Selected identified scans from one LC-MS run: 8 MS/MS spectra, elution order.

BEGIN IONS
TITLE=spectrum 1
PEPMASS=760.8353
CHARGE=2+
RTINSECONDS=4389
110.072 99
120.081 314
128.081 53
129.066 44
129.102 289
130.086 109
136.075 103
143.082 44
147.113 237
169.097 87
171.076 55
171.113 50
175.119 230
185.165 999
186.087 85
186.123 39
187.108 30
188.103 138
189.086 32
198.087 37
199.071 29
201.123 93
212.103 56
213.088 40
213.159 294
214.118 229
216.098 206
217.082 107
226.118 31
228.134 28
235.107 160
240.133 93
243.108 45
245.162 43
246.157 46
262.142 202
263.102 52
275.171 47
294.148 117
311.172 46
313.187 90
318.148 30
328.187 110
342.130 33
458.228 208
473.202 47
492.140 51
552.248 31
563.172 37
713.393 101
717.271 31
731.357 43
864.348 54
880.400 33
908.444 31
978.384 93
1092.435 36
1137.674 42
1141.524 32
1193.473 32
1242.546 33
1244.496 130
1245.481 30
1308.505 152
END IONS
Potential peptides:
  LVDTNNFDEYM[+31.9898]K [85%]
Modified residues: dioxidation on M11; Explained intensity: 44%; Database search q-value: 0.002; Stretches of unproven order: L1-V2, D8-E9, Y10-M11
What each peak is:
- 120.081: imm(F)
- 129.102: y1-H2O
- 130.086: y1-NH3
- 136.075: imm(Y)
- 147.113: y1
- 185.165: a2
- 213.159: b2
- 328.187: b3
- 473.202: y3
- 717.271: y5
- 864.348: y6
- 978.384: y7
- 1092.435: y8
- 1193.473: y9
- 1308.505: y10

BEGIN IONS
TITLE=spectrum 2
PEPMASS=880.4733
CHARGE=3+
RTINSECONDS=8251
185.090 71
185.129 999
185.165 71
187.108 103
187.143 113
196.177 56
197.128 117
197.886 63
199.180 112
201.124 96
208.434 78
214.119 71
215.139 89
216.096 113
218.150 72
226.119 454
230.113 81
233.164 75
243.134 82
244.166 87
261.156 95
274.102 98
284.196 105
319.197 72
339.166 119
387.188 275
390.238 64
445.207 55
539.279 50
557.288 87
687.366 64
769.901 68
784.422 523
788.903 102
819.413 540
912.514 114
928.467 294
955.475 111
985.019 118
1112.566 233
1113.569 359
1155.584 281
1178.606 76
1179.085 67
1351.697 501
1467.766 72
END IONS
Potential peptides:
  IAVSGELLTSEAALQQDKPPAEATAK picked at isotope +1 [99%]
Modified residues: none; Explained intensity: 52%; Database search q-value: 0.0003; Stretches of unproven order: I1-A2, S4-E6, T9-E11, A13-Q15, Q16-D17, P20-E22, A25-K26
What each peak is:
- 185.129: b2
- 187.108: y4-NH3(2+)
- 187.143: int LT-CO
- 197.128: int LT-H2O
- 201.124: y2-NH3
- 215.139: int LT
- 218.150: y2
- 243.134: int EL
- 274.102: int SGE
- 284.196: b3
- 319.197: y3
- 387.188: int SGEL
- 390.238: y4
- 539.279: b6-H2O
- 557.288: b6
- 687.366: y7
- 769.901: y15(2+)
- 784.422: y8
- 912.514: y9
- 928.467: y18(2+)
- 985.019: y19(2+)
- 1155.584: y11
- 1467.766: y14

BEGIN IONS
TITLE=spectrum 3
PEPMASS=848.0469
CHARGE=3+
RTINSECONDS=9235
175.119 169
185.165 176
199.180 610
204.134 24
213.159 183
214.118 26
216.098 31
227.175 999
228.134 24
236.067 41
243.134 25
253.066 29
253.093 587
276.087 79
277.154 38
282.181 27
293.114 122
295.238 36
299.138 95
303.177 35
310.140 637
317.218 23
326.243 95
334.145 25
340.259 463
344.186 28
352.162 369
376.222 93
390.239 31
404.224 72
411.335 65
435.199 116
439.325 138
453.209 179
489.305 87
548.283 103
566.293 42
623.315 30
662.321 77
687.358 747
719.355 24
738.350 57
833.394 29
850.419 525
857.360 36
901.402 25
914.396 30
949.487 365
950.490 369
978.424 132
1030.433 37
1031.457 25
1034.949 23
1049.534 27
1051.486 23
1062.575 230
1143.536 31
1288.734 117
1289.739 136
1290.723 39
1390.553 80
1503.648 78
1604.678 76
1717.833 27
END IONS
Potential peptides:
  DHVTLGDYEIHDGM[+15.9949]NLELYYQ picked at isotope +1 [95%]
Modified residues: oxidation on M14; Explained intensity: 26%; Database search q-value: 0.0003; Stretches of unproven order: D1-H2, E9-I10, H11-N15, L16-E17, L18-Y19, Y20-Q21
What each peak is:
- 253.093: b2
- 293.114: y2-NH3
- 310.140: y2
- 352.162: b3
- 435.199: b4-H2O
- 453.209: b4
- 548.283: b5-H2O
- 566.293: b5
- 623.315: b6
- 738.350: b7
- 857.360: b15(2+)
- 901.402: b8
- 978.424: b17(2+)
- 1143.536: b10

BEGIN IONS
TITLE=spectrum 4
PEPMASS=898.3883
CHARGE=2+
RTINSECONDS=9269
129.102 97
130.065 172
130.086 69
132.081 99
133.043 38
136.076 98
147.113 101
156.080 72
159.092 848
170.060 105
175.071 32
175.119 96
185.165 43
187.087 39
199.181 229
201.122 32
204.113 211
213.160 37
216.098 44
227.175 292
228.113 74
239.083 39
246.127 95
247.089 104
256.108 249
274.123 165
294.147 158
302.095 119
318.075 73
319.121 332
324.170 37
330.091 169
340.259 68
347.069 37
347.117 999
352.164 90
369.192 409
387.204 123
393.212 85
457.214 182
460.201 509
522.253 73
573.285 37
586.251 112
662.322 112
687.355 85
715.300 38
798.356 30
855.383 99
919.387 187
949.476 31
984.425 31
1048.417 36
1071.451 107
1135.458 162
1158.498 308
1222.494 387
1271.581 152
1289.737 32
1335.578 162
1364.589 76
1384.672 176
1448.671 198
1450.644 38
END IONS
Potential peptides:
  WC[+57.0215]LISSEGFEEYM[+15.9949]K picked at isotope +1 [99%]
Modified residues: carbamidomethylation on C2 and oxidation on M13; Explained intensity: 70%; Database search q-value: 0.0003; Stretches of unproven order: W1-C2, G8-F9
What each peak is:
- 129.102: y1-H2O
- 130.086: y1-NH3
- 133.043: imm(C(cam))
- 136.076: imm(Y)
- 147.113: y1
- 159.092: imm(W)
- 175.071: int SS
- 199.181: int LI-CO
- 201.122: int IS
- 227.175: int LI
- 246.127: int C[+57.0215]L-CO
- 274.123: int C[+57.0215]L
- 294.147: y2
- 319.121: a2
- 347.117: b2
- 387.204: int C[+57.0215]LI
- 393.212: y3-CH4SO
- 457.214: y3
- 460.201: b3
- 522.253: y4-CH4SO
- 573.285: b4
- 586.251: y4
- 715.300: y5
- 855.383: y7-CH4SO
- 919.387: y7
- 984.425: y8-CH4SO
- 1048.417: y8
- 1135.458: y9
- 1158.498: y10-CH4SO
- 1222.494: y10
- 1271.581: y11-CH4SO
- 1335.578: y11
- 1384.672: y12-CH4SO
- 1448.671: y12

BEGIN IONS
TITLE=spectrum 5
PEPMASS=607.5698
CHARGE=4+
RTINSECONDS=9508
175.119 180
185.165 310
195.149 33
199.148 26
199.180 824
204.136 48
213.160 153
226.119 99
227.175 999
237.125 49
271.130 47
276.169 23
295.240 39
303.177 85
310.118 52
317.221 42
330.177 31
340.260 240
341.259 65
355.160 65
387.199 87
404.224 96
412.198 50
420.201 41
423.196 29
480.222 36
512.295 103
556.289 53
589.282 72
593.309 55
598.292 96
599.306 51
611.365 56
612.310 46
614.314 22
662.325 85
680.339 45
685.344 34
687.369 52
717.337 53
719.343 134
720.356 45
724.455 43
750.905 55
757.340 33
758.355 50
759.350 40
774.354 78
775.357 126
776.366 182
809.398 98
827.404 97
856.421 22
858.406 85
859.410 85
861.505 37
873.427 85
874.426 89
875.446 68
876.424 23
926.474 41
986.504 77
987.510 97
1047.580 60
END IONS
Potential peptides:
  DGHLGISFVPQEVGEHLVHVTR picked at isotope +1 [99%]
Modified residues: none; Explained intensity: 17%; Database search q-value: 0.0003; Stretches of unproven order: D1-H3, P10-V13, G14-E15, H19-V20
What each peak is:
- 175.119: y1
- 276.169: y2
- 310.118: b3
- 423.196: b4
- 480.222: b5
- 512.295: y4
- 593.309: b6
- 611.365: y5
- 662.325: b7-H2O
- 680.339: b7
- 724.455: y6
- 750.905: y13(2+)
- 809.398: b8-H2O
- 827.404: b8
- 861.505: y7
- 926.474: b9
- 1047.580: y9

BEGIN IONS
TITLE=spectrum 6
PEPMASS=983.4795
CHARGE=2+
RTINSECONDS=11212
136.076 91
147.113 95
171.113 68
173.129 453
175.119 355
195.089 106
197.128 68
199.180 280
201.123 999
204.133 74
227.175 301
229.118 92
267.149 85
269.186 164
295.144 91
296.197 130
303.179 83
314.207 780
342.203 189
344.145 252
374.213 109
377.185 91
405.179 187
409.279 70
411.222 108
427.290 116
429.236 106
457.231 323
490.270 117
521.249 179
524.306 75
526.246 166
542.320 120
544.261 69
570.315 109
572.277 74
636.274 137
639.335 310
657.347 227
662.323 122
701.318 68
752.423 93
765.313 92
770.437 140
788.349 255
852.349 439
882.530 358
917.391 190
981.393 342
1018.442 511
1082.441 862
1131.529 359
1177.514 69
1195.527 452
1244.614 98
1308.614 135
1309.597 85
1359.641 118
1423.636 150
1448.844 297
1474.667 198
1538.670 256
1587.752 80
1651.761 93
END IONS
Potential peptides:
  SLLLDDLLTESEDM[+15.9949]AQR picked at isotope +1 [99%]
Modified residues: oxidation on M14; Explained intensity: 80%; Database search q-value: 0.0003; Stretches of unproven order: S1-L2
What each peak is:
- 173.129: a2
- 175.119: y1
- 199.180: int LL-CO
- 201.123: b2
- 227.175: int LL
- 229.118: int LD
- 296.197: b3-H2O
- 303.179: y2
- 314.207: b3
- 342.203: int LLD
- 344.145: int LDD
- 374.213: y3
- 409.279: b4-H2O
- 427.290: b4
- 457.231: int LLDD
- 521.249: y4
- 524.306: b5-H2O
- 542.320: b5
- 572.277: y5-CH4SO
- 636.274: y5
- 639.335: b6-H2O
- 657.347: b6
- 701.318: y6-CH4SO
- 752.423: b7-H2O
- 765.313: y6
- 770.437: b7
- 788.349: y7-CH4SO
- 852.349: y7
- 917.391: y8-CH4SO
- 981.393: y8
- 1018.442: y9-CH4SO
- 1082.441: y9
- 1131.529: y10-CH4SO
- 1177.514: y10-H2O
- 1195.527: y10
- 1244.614: y11-CH4SO
- 1308.614: y11
- 1359.641: y12-CH4SO
- 1423.636: y12
- 1474.667: y13-CH4SO
- 1538.670: y13
- 1587.752: y14-CH4SO
- 1651.761: y14

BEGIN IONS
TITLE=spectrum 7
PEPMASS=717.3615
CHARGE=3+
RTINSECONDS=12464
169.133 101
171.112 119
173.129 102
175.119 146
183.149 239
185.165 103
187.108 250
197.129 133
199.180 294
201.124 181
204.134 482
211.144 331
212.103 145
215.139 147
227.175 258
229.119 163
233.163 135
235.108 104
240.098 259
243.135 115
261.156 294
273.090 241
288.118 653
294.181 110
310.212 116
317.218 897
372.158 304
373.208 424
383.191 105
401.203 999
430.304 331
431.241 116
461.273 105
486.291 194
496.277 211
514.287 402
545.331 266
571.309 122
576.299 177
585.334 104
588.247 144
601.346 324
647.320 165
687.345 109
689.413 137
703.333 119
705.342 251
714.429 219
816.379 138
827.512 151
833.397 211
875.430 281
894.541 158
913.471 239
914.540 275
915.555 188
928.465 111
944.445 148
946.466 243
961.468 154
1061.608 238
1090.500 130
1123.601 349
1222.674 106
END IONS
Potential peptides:
  TPMGFILDALEQQEDSINK picked at isotope +1 [90%]
Modified residues: none; Explained intensity: 17%; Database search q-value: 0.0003; Stretches of unproven order: T1-I6, L7-D8, S16-I17, N18-K19
What each peak is:
- 171.112: a2
- 261.156: y2
- 461.273: y4
- 576.299: y5
- 647.320: b6
- 705.342: y6
- 816.379: y7-NH3
- 833.397: y7
- 875.430: b8
- 928.465: b9-H2O
- 944.445: y8-NH3
- 946.466: b9
- 961.468: y8
- 1090.500: y9

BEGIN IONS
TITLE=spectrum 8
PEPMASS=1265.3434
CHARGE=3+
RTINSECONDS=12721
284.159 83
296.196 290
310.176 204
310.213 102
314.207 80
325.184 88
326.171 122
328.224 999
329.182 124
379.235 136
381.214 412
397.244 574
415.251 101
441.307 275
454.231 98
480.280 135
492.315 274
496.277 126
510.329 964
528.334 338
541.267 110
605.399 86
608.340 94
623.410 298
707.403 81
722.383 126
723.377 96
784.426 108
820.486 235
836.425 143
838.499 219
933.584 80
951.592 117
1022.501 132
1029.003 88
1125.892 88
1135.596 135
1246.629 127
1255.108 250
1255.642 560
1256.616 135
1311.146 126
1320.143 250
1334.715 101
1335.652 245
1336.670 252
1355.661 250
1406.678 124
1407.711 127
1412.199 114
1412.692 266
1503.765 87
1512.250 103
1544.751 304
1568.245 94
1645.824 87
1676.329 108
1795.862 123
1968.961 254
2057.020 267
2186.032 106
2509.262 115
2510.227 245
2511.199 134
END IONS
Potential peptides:
  TILLSIQSLLAEPNIESPLN[+0.9840]THAAELWNNQVAYK picked at isotope +2 [90%]
Modified residues: deamidation on N20; Explained intensity: 62%; Stretches of unproven order: T1-L3, I6-Q7, S8-L9, P13-I15, S17-A23, A24-E25, Y33-K34
What each peak is:
- 296.196: int LLS-H2O
- 310.176: y2
- 310.213: b3-H2O
- 314.207: int LLS
- 325.184: int PNI
- 326.171: int PLN[+0.9840]
- 328.224: b3
- 329.182: int SIQ
- 381.214: y3
- 441.307: b4
- 454.231: int EPNI
- 480.280: y4
- 510.329: b5-H2O
- 528.334: b5
- 608.340: y5
- 623.410: b6-H2O
- 722.383: y6
- 836.425: y7
- 838.499: b8-H2O
- 951.592: b9-H2O
- 1022.501: y8
- 1029.003: y18(2+)
- 1135.596: y9
- 1246.629: y10-H2O
- 1311.146: y23-H2O(2+)
- 1320.143: y23(2+)
- 1335.652: y11
- 1355.661: y24(2+)
- 1412.199: y25(2+)
- 1412.692: y25(2+) isotope
- 1503.765: y27-NH3(2+)
- 1512.250: y27(2+)
- 1676.329: y30(2+)
- 2057.020: y18
- 2186.032: y19
- 2510.227: y22

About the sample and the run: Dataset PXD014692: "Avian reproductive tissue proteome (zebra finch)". Taxon: Taeniopygia guttata. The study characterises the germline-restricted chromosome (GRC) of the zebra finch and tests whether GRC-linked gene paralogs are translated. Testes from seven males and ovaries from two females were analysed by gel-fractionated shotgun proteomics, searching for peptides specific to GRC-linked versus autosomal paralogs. Conditions of this sample: run type: fraction series; extract: RIPA buffer protein extract, SDS-PAGE in-gel tryptic digest. The peptides come from proteins digested with trypsin. Setup: Q Exactive, HCD.